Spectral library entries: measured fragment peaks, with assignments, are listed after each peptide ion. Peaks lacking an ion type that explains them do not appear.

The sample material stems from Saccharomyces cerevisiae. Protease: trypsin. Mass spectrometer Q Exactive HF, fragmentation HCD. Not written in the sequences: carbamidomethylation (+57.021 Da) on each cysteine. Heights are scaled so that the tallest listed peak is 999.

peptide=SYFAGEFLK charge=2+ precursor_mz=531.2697
- 102.055=36 = imm(E)
- 120.081=411 = imm(F)
- 129.102=180 = y1-H2O
- 130.087=59 = y1-NH3
- 136.076=265 = imm(Y)
- 147.113=119 = y1
- 159.077=35 = int. GE-CO
- 187.071=45 = int. GE
- 191.118=35 = int. FA-CO
- 219.113=30 = int. FA
- 223.108=999 = a2
- 251.103=265 = b2
- 258.111=28 = int. AGE
- 260.197=72 = y2
- 334.140=59 = int. GEF
- 405.176=64 = int. FAGE
- 407.267=49 = y3
- 593.331=86 = y5
- 664.368=114 = y6
How sure: secure